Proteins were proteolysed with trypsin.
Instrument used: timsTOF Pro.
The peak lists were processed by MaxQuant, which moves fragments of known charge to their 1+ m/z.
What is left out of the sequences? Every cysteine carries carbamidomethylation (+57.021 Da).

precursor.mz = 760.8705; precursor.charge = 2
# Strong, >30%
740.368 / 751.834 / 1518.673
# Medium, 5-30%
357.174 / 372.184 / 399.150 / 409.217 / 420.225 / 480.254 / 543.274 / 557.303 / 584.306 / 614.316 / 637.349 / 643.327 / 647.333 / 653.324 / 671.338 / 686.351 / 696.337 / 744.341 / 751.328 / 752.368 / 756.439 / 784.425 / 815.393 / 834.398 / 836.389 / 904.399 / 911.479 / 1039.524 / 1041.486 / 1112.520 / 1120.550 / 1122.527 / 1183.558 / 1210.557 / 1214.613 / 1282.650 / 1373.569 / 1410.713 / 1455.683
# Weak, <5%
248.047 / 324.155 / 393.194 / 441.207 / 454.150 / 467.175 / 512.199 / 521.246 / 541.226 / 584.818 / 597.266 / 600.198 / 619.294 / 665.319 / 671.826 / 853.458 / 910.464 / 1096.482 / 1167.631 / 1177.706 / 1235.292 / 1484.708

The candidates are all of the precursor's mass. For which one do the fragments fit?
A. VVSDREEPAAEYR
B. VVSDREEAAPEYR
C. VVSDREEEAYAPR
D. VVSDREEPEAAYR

D
Matched b and y ion counts: 5 for A, 5 for B, 4 for C and 10 for D.

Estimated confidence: 0.99
Interpreted peaks: [(409.217, "y3 +AYR"), (480.254, "y4 +A"), (1120.550, "y9"), (557.303, "b5"), (686.351, "b6 +E"), (815.393, "b7 +E"), (1041.486, "b9 +PE"), (521.246, "b9++"), (1112.520, "b10 +A"), (1183.558, "b11 +A"), (752.368, "p-NH3++")]